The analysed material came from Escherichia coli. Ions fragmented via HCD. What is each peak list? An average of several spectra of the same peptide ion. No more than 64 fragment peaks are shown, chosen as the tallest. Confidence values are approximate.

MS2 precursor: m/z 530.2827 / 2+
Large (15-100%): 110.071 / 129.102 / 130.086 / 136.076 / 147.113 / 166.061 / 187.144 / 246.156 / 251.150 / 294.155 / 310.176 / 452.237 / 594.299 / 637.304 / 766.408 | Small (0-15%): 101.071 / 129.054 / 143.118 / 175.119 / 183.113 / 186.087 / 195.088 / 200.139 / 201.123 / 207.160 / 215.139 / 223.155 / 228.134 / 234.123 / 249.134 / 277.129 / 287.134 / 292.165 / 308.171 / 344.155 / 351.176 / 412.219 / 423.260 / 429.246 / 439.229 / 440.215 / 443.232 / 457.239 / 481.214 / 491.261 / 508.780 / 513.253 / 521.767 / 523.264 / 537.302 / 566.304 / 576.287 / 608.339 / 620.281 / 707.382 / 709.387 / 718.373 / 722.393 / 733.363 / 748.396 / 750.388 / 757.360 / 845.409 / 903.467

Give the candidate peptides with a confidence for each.
(+43.01)-IHGTANIYK (confidence 99%)

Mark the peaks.
imm(H)	110.071
y7	766.408
imm(Y)	136.076
a1	129.102
y2	310.176
y1	147.113
b6	637.304
y1-17	130.086
b2	294.155
y8-18^2	443.232
internal NI	228.134
internal NI-28	200.139
b7	750.388
internal HG	195.088
y6	709.387
b6-17	620.281
internal GTAN	344.155
y8	903.467
y2-18	292.165
parent-17^2	521.767
b3	351.176
b5	523.264
b7-17	733.363
y5	608.339
y3	423.260
a7	722.393
y7-18	748.396
internal AN	186.087
y4	537.302
internal TAN	287.134

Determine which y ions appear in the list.
y1, y2, y3, y4, y5, y6, y7 and y8.